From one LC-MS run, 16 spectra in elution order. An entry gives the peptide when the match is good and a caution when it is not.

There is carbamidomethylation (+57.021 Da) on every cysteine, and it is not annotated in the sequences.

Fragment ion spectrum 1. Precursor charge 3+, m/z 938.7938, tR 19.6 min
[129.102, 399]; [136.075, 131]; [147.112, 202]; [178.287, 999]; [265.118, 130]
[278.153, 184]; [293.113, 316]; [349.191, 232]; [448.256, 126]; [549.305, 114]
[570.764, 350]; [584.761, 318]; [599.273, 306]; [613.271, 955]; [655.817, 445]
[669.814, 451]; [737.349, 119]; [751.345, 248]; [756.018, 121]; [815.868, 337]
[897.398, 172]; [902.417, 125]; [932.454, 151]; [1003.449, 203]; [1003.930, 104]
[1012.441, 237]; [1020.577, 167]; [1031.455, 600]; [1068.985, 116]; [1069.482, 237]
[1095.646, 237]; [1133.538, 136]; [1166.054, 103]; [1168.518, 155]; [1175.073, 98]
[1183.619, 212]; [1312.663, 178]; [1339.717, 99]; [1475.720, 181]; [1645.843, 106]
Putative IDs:
1. MSGNGRELGEHGLYEYTELKTVAMK isolated at M+1 [99%]
Peak annotations:
129.102	y1-H2O
136.075	imm(Y)
147.112	y1
265.118	internal YT
278.153	y2
293.113	internal YE
349.191	y3
448.256	y4
549.305	y5
584.761	b11²⁺
613.271	b12²⁺
669.814	b13²⁺
751.345	b14²⁺
815.868	b15²⁺
897.398	b16²⁺
902.417	b9
932.454	p-H2O³⁺
1003.449	b18-H2O²⁺
1003.930	b18-NH3²⁺
1012.441	b18²⁺
1020.577	y9
1031.455	b10
1068.985	b19²⁺
1069.482	b19²⁺ M+1
1168.518	b11
1645.843	y14

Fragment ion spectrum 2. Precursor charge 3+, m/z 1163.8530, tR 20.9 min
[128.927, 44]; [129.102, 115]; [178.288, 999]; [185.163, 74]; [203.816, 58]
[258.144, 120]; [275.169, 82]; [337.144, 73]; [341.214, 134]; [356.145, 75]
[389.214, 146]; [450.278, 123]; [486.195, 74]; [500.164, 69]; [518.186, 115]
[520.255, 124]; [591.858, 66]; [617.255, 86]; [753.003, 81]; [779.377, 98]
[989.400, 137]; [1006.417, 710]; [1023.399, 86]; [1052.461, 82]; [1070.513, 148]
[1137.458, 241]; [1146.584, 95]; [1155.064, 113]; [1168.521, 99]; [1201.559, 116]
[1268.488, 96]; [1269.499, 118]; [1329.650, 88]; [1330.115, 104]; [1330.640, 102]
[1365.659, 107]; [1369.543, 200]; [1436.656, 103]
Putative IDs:
1. IVQHTSFQEMKNNPSTNYTMMPEEMMNQK isolated at M+1 [90%]
Peak annotations:
129.102	y1-H2O
185.163	a2
258.144	y2-NH3
275.169	y2
341.214	b3
356.145	internal PEE
389.214	y3
520.255	y4
779.377	b13²⁺
989.400	y8-NH3
1006.417	y8
1023.399	y17²⁺
1070.513	b9
1137.458	y9
1201.559	b10
1268.488	y10
1269.499	y10 M+1
1329.650	b11
1369.543	y11

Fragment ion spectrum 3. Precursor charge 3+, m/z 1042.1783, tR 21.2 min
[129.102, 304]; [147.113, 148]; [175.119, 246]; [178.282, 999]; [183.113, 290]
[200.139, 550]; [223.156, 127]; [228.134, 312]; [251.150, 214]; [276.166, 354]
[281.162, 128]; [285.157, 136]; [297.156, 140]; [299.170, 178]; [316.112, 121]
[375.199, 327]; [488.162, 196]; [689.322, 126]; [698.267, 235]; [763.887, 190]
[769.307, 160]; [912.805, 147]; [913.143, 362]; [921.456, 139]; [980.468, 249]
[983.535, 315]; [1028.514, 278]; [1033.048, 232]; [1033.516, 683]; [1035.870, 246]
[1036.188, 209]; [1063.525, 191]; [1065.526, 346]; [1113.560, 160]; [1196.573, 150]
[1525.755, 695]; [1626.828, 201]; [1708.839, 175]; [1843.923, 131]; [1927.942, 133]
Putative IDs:
1. QVADEGDALVAGGVSQTPSYLSCKSEVEVK isolated at M+1 [90%]
Peak annotations:
129.102	y1-H2O
147.113	y1
200.139	a2
228.134	b2
281.162	b3-H2O
285.157	internal VAGG
299.170	b3
316.112	internal ADE
698.267	b7-NH3
769.307	b8-NH3
921.456	y16²⁺
980.468	b10-H2O
1063.525	y20²⁺
1065.526	y9
1525.755	y13

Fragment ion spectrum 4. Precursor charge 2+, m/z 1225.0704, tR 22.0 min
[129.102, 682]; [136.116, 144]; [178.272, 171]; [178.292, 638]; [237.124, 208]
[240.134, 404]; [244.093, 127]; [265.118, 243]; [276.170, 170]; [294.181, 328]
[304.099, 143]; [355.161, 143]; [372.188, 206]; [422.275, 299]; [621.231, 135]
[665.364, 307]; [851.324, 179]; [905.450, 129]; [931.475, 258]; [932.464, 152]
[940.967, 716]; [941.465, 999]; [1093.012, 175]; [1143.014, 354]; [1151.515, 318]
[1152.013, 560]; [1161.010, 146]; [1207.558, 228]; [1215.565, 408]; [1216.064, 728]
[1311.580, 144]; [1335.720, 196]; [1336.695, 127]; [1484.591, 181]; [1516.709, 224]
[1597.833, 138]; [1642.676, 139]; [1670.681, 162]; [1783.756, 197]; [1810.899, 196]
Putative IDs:
1. YTMGDAPDFDRSQWLNEKFK isolated at M+1 [99%]
Peak annotations:
129.102	y1-H2O
237.124	a2
244.093	internal NE
265.118	b2
276.170	y2-H2O
294.181	y2
372.188	internal NEK
422.275	y3
621.231	b6-H2O
665.364	y5
851.324	b8
905.450	y14²⁺
932.464	y15-NH3²⁺
940.967	y15²⁺
941.465	y15²⁺ M+1
1151.515	b19²⁺
1152.013	b19²⁺ M+1
1215.565	p-H2O²⁺
1216.064	p-NH3²⁺
1335.720	y10
1484.591	b13
1670.681	b14
1783.756	b15

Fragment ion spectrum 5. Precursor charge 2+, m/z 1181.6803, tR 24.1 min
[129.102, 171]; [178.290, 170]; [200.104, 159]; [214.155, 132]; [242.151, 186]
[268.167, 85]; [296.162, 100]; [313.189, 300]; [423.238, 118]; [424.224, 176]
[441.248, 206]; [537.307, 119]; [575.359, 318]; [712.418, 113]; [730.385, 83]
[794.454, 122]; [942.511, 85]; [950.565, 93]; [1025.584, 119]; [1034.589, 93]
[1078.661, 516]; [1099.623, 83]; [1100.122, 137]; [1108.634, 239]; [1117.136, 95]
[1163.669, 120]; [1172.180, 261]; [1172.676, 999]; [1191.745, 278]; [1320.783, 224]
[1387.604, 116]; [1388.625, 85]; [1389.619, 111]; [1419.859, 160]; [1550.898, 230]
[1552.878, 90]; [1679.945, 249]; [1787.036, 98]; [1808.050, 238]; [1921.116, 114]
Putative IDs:
1. QLAQIKEMVELPLRHPALFK isolated at M+1 [99%]
Peak annotations:
129.102	y1-H2O
200.104	internal AQ
214.155	a2
242.151	b2
296.162	b3-NH3
313.189	b3
423.238	b4-H2O
424.224	b4-NH3
441.248	b4
537.307	b5-NH3
575.359	y5
712.418	y6
794.454	b7-NH3
942.511	b8
1025.584	b18-H2O²⁺
1034.589	b18²⁺
1078.661	y9
1099.623	b19-NH3²⁺
1100.122	b19-NH3²⁺ M+1
1108.634	y19-NH3²⁺
1172.180	p-H2O²⁺
1172.676	p-NH3²⁺
1191.745	y10
1320.783	y11
1419.859	y12
1550.898	y13
1679.945	y14
1808.050	y15
1921.116	y16

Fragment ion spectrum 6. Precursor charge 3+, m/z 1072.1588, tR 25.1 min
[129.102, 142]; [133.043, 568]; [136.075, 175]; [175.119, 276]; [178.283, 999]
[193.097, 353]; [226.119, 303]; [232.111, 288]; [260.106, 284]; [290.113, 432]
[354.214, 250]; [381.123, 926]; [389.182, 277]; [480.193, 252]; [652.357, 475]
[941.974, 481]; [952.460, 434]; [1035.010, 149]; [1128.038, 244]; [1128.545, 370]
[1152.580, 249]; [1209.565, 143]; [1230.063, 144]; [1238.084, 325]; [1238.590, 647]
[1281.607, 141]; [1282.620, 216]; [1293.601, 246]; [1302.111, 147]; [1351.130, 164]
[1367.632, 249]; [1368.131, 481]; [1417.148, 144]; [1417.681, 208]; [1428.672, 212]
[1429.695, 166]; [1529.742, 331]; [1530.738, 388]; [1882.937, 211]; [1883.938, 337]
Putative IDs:
1. GYCVMQGYWGEPQKTFETVGQDKWYR isolated at M+1 [99%]
Peak annotations:
133.043	imm(C(cam))
136.075	imm(Y)
175.119	y1
193.097	a2
226.119	internal PQ
232.111	internal CV-CO
260.106	internal CV
354.214	internal PQK
381.123	b3
480.193	b4
652.357	y4
941.974	y15²⁺
952.460	y7
1035.010	y17²⁺
1128.038	y18²⁺
1128.545	y18²⁺ M+1
1152.580	y9
1209.565	y19²⁺
1238.084	y20²⁺
1238.590	y20²⁺ M+1
1281.607	y10
1282.620	y10 M+1
1293.601	y21-NH3²⁺
1302.111	y21²⁺
1367.632	y22²⁺
1368.131	y22²⁺ M+1
1417.148	y23²⁺
1428.672	y11
1529.742	y12
1530.738	y12 M+1
1882.937	y15
1883.938	y15 M+1

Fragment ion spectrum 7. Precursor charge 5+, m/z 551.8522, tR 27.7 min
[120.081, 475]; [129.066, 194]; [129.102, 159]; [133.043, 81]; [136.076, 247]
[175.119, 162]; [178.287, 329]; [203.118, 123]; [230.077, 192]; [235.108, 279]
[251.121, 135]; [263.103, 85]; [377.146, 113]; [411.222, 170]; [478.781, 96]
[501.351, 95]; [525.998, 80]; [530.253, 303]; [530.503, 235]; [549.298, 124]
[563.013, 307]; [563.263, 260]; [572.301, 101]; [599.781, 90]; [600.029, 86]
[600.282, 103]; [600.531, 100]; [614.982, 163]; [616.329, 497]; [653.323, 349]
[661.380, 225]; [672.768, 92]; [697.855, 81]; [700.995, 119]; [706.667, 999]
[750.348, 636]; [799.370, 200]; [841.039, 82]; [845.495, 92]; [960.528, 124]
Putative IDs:
1. GANDFMCDEMERSLHDALCVVKR isolated at M+2 [98%]
Peak annotations:
120.081	imm(F)
129.066	b2
133.043	imm(C(cam))
175.119	y1
230.077	internal ND
235.108	internal DF-CO
263.103	internal DF
377.146	internal NDF
501.351	y4
549.298	y9²⁺
614.982	y15³⁺
653.323	y16³⁺
661.380	y5
706.667	y17³⁺
750.348	y18³⁺
799.370	y19³⁺
845.495	y7
960.528	y8

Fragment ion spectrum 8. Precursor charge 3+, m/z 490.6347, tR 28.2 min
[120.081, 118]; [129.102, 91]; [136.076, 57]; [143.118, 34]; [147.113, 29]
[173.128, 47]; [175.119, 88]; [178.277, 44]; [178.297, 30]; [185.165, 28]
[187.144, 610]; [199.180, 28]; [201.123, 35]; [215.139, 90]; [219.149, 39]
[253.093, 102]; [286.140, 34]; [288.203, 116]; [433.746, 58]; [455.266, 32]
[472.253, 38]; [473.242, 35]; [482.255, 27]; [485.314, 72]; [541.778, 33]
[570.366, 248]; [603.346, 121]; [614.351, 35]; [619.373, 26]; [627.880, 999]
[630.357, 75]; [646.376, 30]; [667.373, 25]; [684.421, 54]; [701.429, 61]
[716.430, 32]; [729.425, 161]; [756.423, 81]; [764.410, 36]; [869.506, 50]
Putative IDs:
1. TIDGILLLIGRER isolated at M+1 [99%]
Peak annotations:
175.119	y1
187.144	a2
215.139	b2
286.140	internal IDG
485.314	y8²⁺
570.366	y10²⁺
627.880	y11²⁺
684.421	y12²⁺

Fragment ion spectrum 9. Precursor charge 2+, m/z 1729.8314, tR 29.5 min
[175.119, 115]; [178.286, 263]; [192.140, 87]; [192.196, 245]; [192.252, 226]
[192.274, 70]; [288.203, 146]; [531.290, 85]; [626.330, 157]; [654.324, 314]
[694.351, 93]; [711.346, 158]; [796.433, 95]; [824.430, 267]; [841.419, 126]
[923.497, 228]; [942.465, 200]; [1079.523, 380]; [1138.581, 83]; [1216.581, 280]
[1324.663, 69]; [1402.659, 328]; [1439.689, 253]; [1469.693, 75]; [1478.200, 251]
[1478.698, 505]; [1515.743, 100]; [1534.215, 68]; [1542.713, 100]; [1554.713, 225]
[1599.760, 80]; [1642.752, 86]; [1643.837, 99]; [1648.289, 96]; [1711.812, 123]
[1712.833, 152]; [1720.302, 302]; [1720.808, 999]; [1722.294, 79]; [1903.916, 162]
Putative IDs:
1. YPIEHGIITNWDDMEKIWHHTFYNELR isolated at M+1 [99%]
Peak annotations:
175.119	y1
288.203	y2
531.290	y4
694.351	y5
841.419	y6
923.497	b8
942.465	y7
1079.523	y8
1138.581	b10
1216.581	y9
1324.663	b11
1402.659	y10
1439.689	b12
1469.693	y23-NH3²⁺
1478.200	y23²⁺
1478.698	y23²⁺ M+1
1515.743	y11
1534.215	y24-NH3²⁺
1542.713	y24²⁺
1554.713	b13
1643.837	y12
1720.302	p-H2O²⁺
1720.808	p-NH3²⁺
1903.916	y14

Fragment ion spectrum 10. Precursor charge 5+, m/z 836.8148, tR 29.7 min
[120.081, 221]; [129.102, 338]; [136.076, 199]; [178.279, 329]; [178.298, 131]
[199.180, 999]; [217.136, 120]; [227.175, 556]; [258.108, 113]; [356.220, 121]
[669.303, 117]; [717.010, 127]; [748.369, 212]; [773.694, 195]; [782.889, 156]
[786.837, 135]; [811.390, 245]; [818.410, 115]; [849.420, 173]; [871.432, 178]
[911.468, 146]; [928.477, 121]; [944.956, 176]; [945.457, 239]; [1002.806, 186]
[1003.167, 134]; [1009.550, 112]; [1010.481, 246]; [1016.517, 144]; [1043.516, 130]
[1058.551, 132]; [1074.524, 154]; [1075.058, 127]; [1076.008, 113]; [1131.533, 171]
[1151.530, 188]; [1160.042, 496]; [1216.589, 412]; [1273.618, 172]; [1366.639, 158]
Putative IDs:
1. LLEMNLMHAPQVADAILGNQMFTHYDRAHIAQLCEK isolated at M+1 [85%]
Peak annotations:
120.081	imm(F)
129.102	y1-H2O
136.076	imm(Y)
199.180	a2
227.175	b2
258.108	internal ADA
356.220	b3
748.369	y6
773.694	y19³⁺
811.390	y20³⁺
871.432	y14²⁺
944.956	y15²⁺
945.457	y15²⁺ M+1
1010.481	y16²⁺
1016.517	b19²⁺
1074.524	y17²⁺
1131.533	y18²⁺
1151.530	y19-NH3²⁺
1160.042	y19²⁺
1216.589	y20²⁺

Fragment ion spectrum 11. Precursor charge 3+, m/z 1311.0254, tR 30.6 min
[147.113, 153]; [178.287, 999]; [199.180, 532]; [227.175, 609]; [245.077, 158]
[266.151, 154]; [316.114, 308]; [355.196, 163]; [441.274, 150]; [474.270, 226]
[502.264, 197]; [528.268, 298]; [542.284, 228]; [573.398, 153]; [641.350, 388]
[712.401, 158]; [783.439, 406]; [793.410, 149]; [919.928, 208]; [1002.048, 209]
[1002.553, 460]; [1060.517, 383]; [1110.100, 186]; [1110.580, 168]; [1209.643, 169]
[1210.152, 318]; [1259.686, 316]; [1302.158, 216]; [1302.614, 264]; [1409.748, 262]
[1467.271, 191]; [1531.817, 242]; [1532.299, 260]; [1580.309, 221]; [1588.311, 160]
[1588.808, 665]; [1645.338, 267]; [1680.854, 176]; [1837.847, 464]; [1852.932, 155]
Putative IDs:
1. LIVDEAINEDNSVVSLSQPKMDELQ[Deamidated]LFRGDTVLLK isolated at M+1 [55%]
2. LIVDEAINEDNSVVSLSQ[Deamidated]PKMDELQLFRGDTVLLK isolated at M+1 [35%]
Peak annotations, assuming the first:
147.113	y1
199.180	a2
227.175	b2
245.077	internal DE
316.114	internal DEA
441.274	b4
573.398	y5
641.350	b6
1002.553	y17²⁺
1110.100	y19²⁺
1210.152	y21²⁺
1259.686	y22²⁺
1409.748	y25²⁺
1467.271	y26²⁺
1531.817	y27²⁺
1580.309	y28-NH3²⁺
1588.808	y28²⁺
1645.338	y29²⁺
1680.854	y30²⁺

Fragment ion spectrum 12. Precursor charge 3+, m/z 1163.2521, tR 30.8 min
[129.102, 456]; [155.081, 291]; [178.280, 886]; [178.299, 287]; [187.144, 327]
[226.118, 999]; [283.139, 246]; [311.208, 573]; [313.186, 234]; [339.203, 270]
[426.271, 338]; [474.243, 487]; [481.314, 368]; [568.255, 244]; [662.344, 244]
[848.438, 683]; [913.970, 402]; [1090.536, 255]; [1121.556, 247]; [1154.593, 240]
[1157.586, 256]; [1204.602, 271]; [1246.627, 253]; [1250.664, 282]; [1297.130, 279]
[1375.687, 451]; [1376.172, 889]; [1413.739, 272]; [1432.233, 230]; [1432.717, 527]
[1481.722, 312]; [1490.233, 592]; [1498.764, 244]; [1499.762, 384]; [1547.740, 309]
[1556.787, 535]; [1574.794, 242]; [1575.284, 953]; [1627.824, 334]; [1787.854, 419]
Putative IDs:
1. GPAIGIDLGTTYSCVGVFQ[Deamidated]HGKVEIIANDQGNR [75%]
2. GPAIGIDLGTTYSCVGVFQHGKVEIIAN[Deamidated]DQGNR [10%]
The doubt is over which residue is modified.
Peak annotations, assuming the first:
155.081	b2
226.118	b3
311.208	a4
339.203	b4
474.243	y4
913.970	y16²⁺
1121.556	y20²⁺
1157.586	p-NH3³⁺
1246.627	b13
1297.130	y23²⁺
1376.172	y25²⁺
1413.739	y13
1432.717	y26²⁺
1481.722	y27-NH3²⁺
1490.233	y27²⁺
1498.764	b29-H2O²⁺
1575.284	y29²⁺

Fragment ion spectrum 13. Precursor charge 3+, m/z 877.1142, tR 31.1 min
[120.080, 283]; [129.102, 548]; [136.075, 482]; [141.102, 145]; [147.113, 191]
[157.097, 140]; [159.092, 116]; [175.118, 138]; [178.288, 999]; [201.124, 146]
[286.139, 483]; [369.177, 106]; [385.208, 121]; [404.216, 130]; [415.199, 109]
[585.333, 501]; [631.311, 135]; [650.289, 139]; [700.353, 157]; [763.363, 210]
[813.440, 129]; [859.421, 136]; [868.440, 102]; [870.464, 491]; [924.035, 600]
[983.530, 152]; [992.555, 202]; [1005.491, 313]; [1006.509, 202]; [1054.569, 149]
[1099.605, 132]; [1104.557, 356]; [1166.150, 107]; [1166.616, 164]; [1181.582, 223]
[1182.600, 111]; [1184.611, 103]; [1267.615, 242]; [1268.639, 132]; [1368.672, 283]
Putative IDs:
1. EGNYKLAYELYTEALGIDPNNIK isolated at M+1 [90%]
Peak annotations:
129.102	y1-H2O
136.075	imm(Y)
147.113	y1
286.139	internal GID
585.333	y5
700.353	y6
813.440	y7
870.464	y8
1054.569	y10
1166.616	y11-NH3
1181.582	b10

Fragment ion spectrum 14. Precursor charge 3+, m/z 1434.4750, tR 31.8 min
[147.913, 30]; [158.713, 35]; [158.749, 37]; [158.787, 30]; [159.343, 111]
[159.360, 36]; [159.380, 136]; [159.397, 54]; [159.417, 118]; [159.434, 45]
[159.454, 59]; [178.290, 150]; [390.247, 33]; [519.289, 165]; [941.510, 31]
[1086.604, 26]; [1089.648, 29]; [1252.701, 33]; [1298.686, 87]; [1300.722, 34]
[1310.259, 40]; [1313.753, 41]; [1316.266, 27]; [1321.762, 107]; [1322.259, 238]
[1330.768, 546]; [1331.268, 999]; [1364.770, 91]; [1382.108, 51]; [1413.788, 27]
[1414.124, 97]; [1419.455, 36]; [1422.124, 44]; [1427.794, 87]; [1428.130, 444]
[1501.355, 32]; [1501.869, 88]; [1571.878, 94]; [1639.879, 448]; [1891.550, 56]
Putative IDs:
1. NVFIIGATNRPDIIDPAILRPGRLDQLIYIPLPDEKSR isolated at M+2 [60%]
Peak annotations:
390.247	y3
519.289	y4
941.510	y8
1086.604	b10
1298.686	b12
1313.753	y35³⁺
1321.762	y23-H2O²⁺
1322.259	y23-NH3²⁺
1330.768	y23²⁺
1331.268	y23²⁺ M+1
1364.770	b25²⁺
1427.794	p-H2O³⁺
1428.130	p-NH3³⁺
1501.355	y26²⁺
1501.869	y26²⁺ M+1
1571.878	y13
1639.879	b15

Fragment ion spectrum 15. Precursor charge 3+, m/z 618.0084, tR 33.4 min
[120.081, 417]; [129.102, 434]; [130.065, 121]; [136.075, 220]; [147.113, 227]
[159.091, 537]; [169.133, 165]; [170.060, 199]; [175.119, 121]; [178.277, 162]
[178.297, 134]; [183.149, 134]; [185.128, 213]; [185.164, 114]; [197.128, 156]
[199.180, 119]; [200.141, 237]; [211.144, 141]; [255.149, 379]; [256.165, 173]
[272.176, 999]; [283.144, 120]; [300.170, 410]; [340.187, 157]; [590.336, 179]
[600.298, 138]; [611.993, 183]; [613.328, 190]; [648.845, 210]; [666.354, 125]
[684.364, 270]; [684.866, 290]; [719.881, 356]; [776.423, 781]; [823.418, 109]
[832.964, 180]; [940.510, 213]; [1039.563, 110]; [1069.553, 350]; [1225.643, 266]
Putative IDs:
1. WLLAAAGVEFEEKFLK isolated at M+1 [99%]
Peak annotations:
120.081	imm(F)
129.102	y1-H2O
147.113	y1
159.091	imm(W)
185.128	internal LA
256.165	internal LAA
272.176	a2
300.170	b2
611.993	p-NH3³⁺
613.328	y10²⁺
648.845	y11²⁺
684.364	y12²⁺
684.866	y12²⁺ M+1
719.881	y13²⁺
776.423	y14²⁺
832.964	y15²⁺
940.510	y7
1069.553	y8
1225.643	y10

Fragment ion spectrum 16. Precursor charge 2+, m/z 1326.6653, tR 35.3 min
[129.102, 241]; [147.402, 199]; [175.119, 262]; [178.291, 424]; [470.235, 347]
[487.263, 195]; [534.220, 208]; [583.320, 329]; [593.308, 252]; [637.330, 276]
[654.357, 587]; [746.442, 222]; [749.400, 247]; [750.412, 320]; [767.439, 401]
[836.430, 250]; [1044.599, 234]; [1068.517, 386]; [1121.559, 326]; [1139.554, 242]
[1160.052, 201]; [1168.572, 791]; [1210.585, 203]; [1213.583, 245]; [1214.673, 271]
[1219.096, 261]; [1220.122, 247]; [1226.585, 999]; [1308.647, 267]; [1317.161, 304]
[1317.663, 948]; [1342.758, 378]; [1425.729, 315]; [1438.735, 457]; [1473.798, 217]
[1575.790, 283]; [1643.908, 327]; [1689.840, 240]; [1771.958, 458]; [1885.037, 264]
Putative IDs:
1. LTTPTYGDLNHLVSATM[Oxidation]SGVTTSLR isolated at M+1 [90%]
Peak annotations:
175.119	y1
836.430	y16-H2O²⁺
1068.517	y10
1121.559	y11-H2O
1139.554	y11
1160.052	y22-NH3²⁺
1168.572	y22²⁺
1210.585	y23-NH3²⁺
1213.583	b11
1219.096	y23²⁺
1226.585	y12
1308.647	b12-H2O
1317.161	p-H2O²⁺
1317.663	p-NH3²⁺
1425.729	b13
1438.735	y14
1575.790	y15
1689.840	y16

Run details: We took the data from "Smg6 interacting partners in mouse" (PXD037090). Sample species: Mus musculus. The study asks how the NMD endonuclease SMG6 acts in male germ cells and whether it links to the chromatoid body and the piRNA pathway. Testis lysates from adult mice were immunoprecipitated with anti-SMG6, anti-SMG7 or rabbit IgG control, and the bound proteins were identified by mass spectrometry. Sample details: material: chromatoid body from testis; genotype: Smg6 germ-cell conditional knockout (Ngn3-Cre); extract: DDX4 immunoprecipitation (chromatoid body isolation). Protease for the digest: trypsin. Note that the data were acquired on LTQ Orbitrap Elite with HCD fragmentation.